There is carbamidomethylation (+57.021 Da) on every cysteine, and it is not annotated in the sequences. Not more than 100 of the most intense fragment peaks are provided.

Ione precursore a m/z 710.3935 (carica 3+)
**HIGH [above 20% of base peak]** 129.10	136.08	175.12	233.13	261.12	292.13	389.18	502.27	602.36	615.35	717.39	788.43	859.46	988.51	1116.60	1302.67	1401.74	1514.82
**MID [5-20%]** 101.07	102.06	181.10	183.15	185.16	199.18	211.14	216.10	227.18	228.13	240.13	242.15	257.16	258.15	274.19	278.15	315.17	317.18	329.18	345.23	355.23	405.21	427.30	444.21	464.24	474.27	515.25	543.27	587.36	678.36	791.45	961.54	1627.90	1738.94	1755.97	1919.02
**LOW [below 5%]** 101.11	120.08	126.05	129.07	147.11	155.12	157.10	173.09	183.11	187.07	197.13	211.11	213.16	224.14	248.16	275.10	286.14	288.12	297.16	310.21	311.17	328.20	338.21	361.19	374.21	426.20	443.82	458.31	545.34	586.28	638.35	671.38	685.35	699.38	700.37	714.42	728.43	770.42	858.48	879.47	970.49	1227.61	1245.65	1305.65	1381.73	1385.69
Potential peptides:
1) IPYQLIVGEKEAAN[Deamidated]GSLAVR [confident]
PTMs: deamidation on N14; Molecular formula: C95H157N25O30; Precursor mass error: +2.7 ppm; Matched intensity: 87%; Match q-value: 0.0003; Protein: Threonine--tRNA ligase (thrS, A0A0B7GZ01)
Explained peaks:
  175.12 y1
  274.19 y2
  345.23 y3
  458.31 y4
  545.34 y5
  602.36 y6
  717.39 y7
  788.43 y8
  859.46 y9
  988.51 y10
  1116.60 y11
  1245.65 y12
  1302.67 y13
  1401.74 y14
  1514.82 y15
  1627.90 y16
  1755.97 y17
  1919.02 y18
  211.14 b2
  374.21 b3
  502.27 b4
  615.35 b5
  728.43 b6
  671.38 b12 2+
  257.16 y2-NH3
  328.20 y3-NH3
  699.38 y7-H2O
  700.37 y7-NH3
  770.42 y8-H2O
  970.49 y10-H2O
  1738.94 y17-NH3
  183.15 a2
  474.27 a4
  587.36 a5
  129.10 internal VG-CO
  157.10 internal VG
  185.16 internal IV-CO
  187.07 internal GE
  199.18 internal LI-CO
  213.16 internal IV
  227.18 internal LI
  233.13 internal PY-CO
  240.13 internal EK-H2O
  242.15 internal QL
  258.15 internal EK
  261.12 internal PY
  286.14 internal VGE
  292.13 internal YQ
  297.16 internal GEK-H2O
  311.17 internal KEA-H2O
  315.17 internal GEK
  329.18 internal KEA
  355.23 internal QLI
  389.18 internal PYQ
  405.21 internal YQL
  444.21 internal GEKE
  714.42 internal PYQLIV
  101.07 Imm-Q
  101.11 Imm-K
  102.06 Imm-E
  136.08 Imm-Y

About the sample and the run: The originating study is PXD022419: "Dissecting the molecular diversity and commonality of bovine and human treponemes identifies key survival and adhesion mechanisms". Recorded for this sample: material: cell pellet. Protease for the digest: trypsin. Acquisition was done on Q Exactive.